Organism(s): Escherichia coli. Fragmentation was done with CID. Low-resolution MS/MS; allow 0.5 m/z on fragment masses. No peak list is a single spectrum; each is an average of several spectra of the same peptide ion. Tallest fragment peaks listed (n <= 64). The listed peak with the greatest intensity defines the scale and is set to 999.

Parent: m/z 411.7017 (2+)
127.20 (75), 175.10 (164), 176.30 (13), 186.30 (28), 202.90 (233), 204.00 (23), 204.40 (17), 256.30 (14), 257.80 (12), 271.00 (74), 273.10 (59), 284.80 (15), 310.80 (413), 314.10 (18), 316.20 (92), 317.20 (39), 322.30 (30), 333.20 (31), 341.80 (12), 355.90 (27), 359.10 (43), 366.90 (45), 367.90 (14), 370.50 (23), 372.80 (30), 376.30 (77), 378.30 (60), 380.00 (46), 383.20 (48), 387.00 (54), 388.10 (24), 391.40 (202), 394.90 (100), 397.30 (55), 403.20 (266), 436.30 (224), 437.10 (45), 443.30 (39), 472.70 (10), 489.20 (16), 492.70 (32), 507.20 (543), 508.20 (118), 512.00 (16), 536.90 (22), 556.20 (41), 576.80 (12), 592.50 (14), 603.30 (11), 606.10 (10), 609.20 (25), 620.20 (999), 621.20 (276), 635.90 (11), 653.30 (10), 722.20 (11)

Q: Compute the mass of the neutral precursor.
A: 821.389 Da, where the mass equals 2 times (m/z − 1.00728).

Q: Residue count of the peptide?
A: 7 residues in total.

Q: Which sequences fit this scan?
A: AMLANM[+15.9949]R
Chance of being right: 99%
Next best: -

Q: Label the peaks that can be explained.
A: y5 at 620.20, y4 at 507.20, y5++ at 310.80, y5 13C at 621.20, b2 at 202.90, y3 at 436.30, y1 or a2 at 175.10, y4 13C at 508.20, b3 at 316.20, y6++ at 376.30, b4 at 387.00, y3 13C at 437.10, y2 at 322.30

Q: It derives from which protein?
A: Nus factor SuhB (suhB, P0ADG4), residues 252 to 258.

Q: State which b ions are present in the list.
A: b2, b3 and b4.

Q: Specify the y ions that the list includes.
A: y2, y3, y4, y5 and y6.

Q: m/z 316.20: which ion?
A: m/z 316.20: b3, the first 3 residues (AML), charge 1+.